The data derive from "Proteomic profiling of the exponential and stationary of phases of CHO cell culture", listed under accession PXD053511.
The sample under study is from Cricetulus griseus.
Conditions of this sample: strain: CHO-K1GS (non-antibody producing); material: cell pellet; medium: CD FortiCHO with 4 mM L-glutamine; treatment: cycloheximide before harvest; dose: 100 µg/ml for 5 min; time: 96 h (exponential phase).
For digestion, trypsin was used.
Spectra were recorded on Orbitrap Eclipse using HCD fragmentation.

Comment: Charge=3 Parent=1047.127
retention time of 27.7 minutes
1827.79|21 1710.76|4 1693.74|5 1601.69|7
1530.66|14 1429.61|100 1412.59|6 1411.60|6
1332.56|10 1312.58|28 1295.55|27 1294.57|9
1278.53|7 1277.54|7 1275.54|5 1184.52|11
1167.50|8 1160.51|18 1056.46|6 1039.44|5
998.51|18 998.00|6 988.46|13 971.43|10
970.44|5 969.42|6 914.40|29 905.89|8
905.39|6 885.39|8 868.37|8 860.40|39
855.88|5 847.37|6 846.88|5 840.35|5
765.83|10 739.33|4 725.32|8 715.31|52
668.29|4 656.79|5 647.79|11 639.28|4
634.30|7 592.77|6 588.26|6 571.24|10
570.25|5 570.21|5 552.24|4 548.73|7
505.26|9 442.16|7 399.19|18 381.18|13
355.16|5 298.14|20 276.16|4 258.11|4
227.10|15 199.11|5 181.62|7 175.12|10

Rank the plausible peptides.
QESKDPAEGNGAQPEATPGDGDQPEETQEK (confident, 99%)

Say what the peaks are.
- 199.11: internal TP
- 227.10: internal PE
- 258.11: b2
- 276.16: y2
- 298.14: internal PAE
- 355.16: internal QPE
- 399.19: internal PEAT
- 442.16: internal PGDGD
- 505.26: y4
- 548.73: b11-NH3²⁺
- 552.24: y9²⁺
- 570.21: internal PGDGDQ
- 570.25: b5-H2O
- 571.24: b5-NH3
- 588.26: b5
- 592.77: b12²⁺
- 634.30: y5
- 647.79: b13-H2O²⁺
- 656.79: b13²⁺
- 668.29: b6-NH3
- 715.31: y13²⁺
- 739.33: b7-NH3
- 765.83: y14²⁺
- 846.88: b17-H2O²⁺
- 847.37: b17-NH3²⁺
- 855.88: b17²⁺
- 860.40: y7
- 868.37: b8-NH3
- 885.39: b8
- 905.39: y17-H2O²⁺
- 905.89: y17-NH3²⁺
- 914.40: y17²⁺
- 969.42: y18-H2O²⁺
- 970.44: y8-H2O
- 971.43: y8-NH3
- 988.46: y8
- 1039.44: b10-NH3
- 1056.46: b10
- 1160.51: y10
- 1167.50: b12-NH3
- 1184.52: b12
- 1275.54: y11
- 1294.57: b13-H2O
- 1295.55: b13-NH3
- 1312.58: b13
- 1332.56: y12
- 1411.60: y13-H2O
- 1412.59: y13-NH3
- 1429.61: y13
- 1530.66: y14
- 1601.69: y15
- 1693.74: b17-NH3
- 1710.76: b17
- 1827.79: y17

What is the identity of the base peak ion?
The peak at m/z 1429.61 is assigned to y13, which represents the last 13 residues (PGDGDQPEETQEK), charge 1+.

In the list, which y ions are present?
y2, y4, y5, y7, y8, y9, y10, y11, y12, y13, y14, y15 and y17.

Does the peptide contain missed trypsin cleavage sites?
Yes, 1; the enzyme did not cut after K4.